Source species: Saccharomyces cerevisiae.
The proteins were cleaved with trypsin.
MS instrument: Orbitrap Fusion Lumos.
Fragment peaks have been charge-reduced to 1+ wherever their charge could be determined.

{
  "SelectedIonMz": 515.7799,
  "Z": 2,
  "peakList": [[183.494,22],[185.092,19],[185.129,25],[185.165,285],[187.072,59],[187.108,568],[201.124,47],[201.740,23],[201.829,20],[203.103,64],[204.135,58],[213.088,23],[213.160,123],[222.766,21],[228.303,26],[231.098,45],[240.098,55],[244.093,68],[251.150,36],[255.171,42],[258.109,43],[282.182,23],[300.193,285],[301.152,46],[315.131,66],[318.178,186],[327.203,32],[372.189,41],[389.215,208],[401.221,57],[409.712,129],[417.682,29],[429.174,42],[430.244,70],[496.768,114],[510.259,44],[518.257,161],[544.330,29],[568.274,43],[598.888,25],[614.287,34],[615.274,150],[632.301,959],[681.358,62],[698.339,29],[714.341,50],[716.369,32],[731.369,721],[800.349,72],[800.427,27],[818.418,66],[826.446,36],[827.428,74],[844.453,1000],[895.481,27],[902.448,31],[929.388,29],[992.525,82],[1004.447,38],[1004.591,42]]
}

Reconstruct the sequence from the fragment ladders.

For precursor m/z 515.7799 and charge 2+: neutral mass 1029.545 Da.

y series, C-terminal residue first, counted from water plus a proton (19.018):
y2 204.135: +185.117 = a gap that could be G + K
y3 318.178: +114.043 = N
y4 389.215: +71.037 = A
y5 518.257: +129.042 = E
y6 632.301: +114.044 = N
y7 731.369: +99.068 = V
y8 844.453: +113.084 = L/I
From the last y ion to the whole peptide (MH+): 186.10 = a gap that could be S + V

b series, N-terminal residue first, counted from a proton (1.007):
b2 187.108: +186.101 = a gap that could be S + V
b3 300.193: +113.085 = L/I
b(n) 827.428: +527.235 = an open gap
Final b -> MH+ less water: 185.11 = a gap that could be G + K

Combined: [gap 186.101]LVNEAN[gap 185.117]. These steps give only the mass of each gap. I and L are not distinguished.

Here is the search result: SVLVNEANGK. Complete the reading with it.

Gap 186.101 -> SV (186.100)
Gap 185.117 -> GK (185.116)
Its calculated mass is 1029.545 Da, and the precursor gives 1029.545.

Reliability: 0.99
Fragment matches:
185.17	internal-VL-CO
187.11	b2
204.14	y2
213.16	internal-VL
244.09	internal-NE
282.18	b3-H2O
300.19	b3
301.15	y3-NH3
315.13	internal-NEA
318.18	y3
327.20	internal-LVN
372.19	y4-NH3
389.22	y4
429.17	internal-NEAN
518.26	y5
614.29	y6-H2O
615.27	y6-NH3
632.30	y6
714.34	y7-NH3
731.37	y7
826.45	y8-H2O
827.43	b8
844.45	y8